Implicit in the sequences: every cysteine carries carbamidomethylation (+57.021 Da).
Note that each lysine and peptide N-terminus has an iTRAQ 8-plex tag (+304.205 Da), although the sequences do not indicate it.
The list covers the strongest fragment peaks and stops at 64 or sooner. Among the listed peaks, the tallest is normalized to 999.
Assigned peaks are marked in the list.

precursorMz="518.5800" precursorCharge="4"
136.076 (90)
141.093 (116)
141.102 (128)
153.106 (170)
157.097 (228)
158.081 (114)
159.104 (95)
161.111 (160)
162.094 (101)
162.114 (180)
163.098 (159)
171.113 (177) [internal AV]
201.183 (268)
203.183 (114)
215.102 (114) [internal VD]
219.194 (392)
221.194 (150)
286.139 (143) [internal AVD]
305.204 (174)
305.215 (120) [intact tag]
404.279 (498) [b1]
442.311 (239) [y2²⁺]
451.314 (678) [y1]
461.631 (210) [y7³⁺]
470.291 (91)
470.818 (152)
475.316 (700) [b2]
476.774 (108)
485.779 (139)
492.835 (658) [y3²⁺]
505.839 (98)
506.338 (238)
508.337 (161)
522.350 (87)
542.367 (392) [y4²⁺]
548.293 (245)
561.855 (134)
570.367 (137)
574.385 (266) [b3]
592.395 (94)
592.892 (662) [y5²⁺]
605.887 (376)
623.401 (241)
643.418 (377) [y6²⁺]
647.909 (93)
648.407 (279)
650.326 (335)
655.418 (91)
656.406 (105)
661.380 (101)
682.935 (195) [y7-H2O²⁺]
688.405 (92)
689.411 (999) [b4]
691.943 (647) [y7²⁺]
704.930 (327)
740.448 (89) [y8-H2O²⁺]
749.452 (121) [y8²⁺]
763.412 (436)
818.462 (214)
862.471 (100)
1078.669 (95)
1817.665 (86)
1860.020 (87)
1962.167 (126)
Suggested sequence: VAVDPTTVTKK (99%)
Mods: only the fixed ones
Cleavages seen: 10 of 10
Precursor neutral mass: 2070.291 Da
Order not shown by the fragments: none

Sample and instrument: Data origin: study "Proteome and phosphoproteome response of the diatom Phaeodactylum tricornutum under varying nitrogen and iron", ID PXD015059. The sample derives from Phaeodactylum tricornutum. Recorded for this sample: material: cells; fraction: fraction 1. Instrument: LTQ Orbitrap Velos.